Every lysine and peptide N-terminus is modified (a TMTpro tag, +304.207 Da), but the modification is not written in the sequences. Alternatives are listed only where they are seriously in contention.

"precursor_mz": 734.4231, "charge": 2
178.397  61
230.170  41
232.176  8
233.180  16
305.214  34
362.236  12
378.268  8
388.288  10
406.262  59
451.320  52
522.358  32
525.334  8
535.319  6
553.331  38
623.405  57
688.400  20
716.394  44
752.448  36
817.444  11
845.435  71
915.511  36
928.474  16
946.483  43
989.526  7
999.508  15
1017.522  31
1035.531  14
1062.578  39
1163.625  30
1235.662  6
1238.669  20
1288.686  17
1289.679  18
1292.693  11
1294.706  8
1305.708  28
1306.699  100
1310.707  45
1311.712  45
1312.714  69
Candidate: TFYETAK
Reliability: 0.99
PTMs: only the fixed ones | Mass error: +3.4 ppm | Share of listed intensity explained: 54% | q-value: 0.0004 | Protein: Flavoprotein-like protein YCP4 (YCP4, P25349) | Residues: 192-198 | Neutral mass: 1466.832 Da | Order taken from the database: none
Peak identities: 451.320: y1; 522.358: y2; 623.405: y3; 752.448: y4; 915.511: y5; 1062.578: y6; 406.262: b1; 553.331: b2; 716.394: b3; 845.435: b4; 946.483: b5; 1017.522: b6; 535.319: b2-H2O; 928.474: b5-H2O; 999.508: b6-H2O; 378.268: a1; 525.334: a2; 688.400: a3; 817.444: a4; 989.526: a6; 305.214: intact tag

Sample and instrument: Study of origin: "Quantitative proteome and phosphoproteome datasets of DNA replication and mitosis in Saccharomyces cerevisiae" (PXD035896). Organism(s): Saccharomyces cerevisiae. The sample: strain: W303; material: cells; genotype: wild type; medium: YEPD (yeast extract, peptone, glucose); method: TMT isobaric labelling. Proteolysis was carried out with trypsin. Acquired with HCD fragmentation.